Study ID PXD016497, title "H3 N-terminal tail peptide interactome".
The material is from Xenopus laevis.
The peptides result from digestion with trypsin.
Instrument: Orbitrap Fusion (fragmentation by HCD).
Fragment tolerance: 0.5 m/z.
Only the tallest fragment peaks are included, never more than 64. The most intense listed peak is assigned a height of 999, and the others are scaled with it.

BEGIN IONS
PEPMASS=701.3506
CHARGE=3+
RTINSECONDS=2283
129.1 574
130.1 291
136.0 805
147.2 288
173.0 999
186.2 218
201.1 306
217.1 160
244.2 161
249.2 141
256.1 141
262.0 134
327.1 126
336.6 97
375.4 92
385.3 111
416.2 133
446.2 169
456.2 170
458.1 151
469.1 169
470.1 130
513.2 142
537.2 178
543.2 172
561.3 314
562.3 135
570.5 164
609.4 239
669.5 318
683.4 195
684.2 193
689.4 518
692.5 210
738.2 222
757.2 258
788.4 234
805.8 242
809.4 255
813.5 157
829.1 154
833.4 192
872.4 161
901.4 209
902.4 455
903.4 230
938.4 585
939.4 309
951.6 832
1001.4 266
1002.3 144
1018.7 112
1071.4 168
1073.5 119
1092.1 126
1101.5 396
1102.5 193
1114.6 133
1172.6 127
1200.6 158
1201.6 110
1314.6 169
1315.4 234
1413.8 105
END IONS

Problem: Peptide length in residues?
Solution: Length: 18 residues.

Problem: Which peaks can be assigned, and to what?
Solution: 129.1 (y1-H2O), 136.0 (imm. Y), 147.2 (y1), 173.0 (a2), 201.1 (b2), 244.2 (y2-H2O), 262.0 (y2), 375.4 (b4), 446.2 (y4), 513.2 (b5-H2O), 543.2 (y5-H2O), 561.3 (y5), 562.3 (y5 M+1), 689.4 (y6), 788.4 (y7), 809.4 (b7), 829.1 (b14^2+), 902.4 (y8), 903.4 (y8 M+1), 938.4 (b8), 939.4 (b8 M+1), 951.6 (y16^2+), 1001.4 (y9 or y17^2+), 1101.5 (b9), 1102.5 (b9 M+1), 1200.6 (b10), 1201.6 (b10 M+1), 1314.6 (b11), 1413.8 (b12)

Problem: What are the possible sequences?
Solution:
  TVSSRYDEYVNVKDLADK (firm)

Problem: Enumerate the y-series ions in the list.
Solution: y1, y2, y4, y5, y6, y7, y8 and y16.

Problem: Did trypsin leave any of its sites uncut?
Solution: 2 altogether: after R5 and K13.